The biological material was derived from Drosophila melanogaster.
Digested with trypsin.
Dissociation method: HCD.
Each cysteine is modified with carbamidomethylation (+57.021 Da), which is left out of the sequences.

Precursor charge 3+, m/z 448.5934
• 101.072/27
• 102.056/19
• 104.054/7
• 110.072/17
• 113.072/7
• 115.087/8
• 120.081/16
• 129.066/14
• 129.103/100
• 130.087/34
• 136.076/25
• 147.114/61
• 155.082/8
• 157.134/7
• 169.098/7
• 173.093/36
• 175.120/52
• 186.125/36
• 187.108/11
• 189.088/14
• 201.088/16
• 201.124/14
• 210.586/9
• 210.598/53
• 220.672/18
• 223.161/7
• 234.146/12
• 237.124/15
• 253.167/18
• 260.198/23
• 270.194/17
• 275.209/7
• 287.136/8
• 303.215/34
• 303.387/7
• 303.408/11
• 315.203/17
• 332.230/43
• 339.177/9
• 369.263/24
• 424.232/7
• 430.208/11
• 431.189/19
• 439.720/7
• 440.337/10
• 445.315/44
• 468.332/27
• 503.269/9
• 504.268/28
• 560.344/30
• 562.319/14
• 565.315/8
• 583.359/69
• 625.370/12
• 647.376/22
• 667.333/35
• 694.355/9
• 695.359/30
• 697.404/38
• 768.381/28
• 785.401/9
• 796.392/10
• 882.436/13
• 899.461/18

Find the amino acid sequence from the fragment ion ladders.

The neutral mass of the precursor (m/z 448.5934, 3+) is 1342.758 Da.

The y series goes from the C-terminus, and its starting value is water plus a proton (19.018):
y1 147.114: +128.096 = K
y2 275.209: +128.095 = K
y3 332.230: +57.021 = G
y4 445.315: +113.085 = L/I
y5 560.344: +115.029 = D
y6 647.376: +87.032 = S
MH+ exceeds the last y ion by 696.39, corresponding to residues not identified by this step

b ions in order from the N-terminus, measured from a proton (1.007):
b2 270.194: +269.187 = a gap that may be L/I + R (this step gives no order)
b3 369.263: +99.069 = V
b4 468.332: +99.069 = V
b5 583.359: +115.027 = D
b6 697.404: +114.045 = N
b8 899.461: +202.057 = a gap that may be D + S (this step gives no order)

These steps get as far as <269.187>VVDNSDLGKK, leaving the gaps open. L stands for leucine or isoleucine, which have the same mass.

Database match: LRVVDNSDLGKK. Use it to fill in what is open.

269.187 = LR (calculated 269.185)
Peptide mass: 1342.757 Da (calculated).

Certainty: 99%
Labelled peaks: 129.103: y1-H2O, 130.087: y1-NH3, 147.114: y1, 223.161: y4^2, 253.167: b2-NH3, 270.194: b2, 275.209: y2, 315.203: y3-NH3, 332.230: y3, 369.263: b3, 440.337: a4, 445.315: y4, 468.332: b4, 560.344: y5, 583.359: b5, 647.376: y6, 697.404: b6, 882.436: b8-NH3, 899.461: b8